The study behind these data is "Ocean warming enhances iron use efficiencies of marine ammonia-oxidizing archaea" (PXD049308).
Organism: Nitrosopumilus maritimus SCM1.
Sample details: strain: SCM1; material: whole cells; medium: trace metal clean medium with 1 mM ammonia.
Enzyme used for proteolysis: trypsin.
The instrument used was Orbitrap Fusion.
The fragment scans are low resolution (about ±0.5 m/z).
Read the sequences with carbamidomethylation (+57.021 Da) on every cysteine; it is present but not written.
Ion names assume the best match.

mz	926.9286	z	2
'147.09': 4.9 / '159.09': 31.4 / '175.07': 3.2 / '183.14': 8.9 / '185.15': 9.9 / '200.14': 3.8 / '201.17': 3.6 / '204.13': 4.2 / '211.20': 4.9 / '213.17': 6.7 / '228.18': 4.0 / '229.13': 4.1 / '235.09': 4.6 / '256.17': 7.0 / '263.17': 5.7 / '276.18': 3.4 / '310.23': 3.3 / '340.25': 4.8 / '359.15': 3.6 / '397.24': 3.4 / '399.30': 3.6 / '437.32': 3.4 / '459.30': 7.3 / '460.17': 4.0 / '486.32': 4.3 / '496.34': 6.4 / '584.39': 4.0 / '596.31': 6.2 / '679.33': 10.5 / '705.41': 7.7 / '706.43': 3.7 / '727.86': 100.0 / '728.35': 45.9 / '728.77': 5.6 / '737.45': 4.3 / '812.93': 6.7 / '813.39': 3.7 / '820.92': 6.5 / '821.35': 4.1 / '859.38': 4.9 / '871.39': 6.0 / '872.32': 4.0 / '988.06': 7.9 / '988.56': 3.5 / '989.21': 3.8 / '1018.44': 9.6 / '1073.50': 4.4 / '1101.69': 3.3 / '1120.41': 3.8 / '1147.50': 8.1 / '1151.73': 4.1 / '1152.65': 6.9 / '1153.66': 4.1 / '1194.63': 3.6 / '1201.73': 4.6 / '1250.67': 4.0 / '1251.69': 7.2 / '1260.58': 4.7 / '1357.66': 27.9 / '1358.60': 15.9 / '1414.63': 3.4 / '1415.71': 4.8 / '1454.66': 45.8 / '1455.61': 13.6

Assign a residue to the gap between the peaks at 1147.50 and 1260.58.
They sit 113.08 apart, and that matches leucine or isoleucine (L/I) (residue mass 113.08).

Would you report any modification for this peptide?
Negative.

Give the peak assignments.
147.09,y1 +K
204.13,y2 +G
596.31,y5 +TCM
871.39,y7 +CD
1018.44,y8 +F
1147.50,y9 +E
1260.58,y10 +I
1357.66,y11 +P
679.33,y11^2
1454.66,y12 +P
727.86,y12^2
820.92,y13^2 +W
213.17,b2 +IV
399.30,b3 +W
496.34,b4 +P
185.15,a2
159.09,immonium W
872.32,y7 isotope
1455.61,y12 isotope

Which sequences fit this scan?
- IVWPPIEFCDTCMGK (confidence 99%)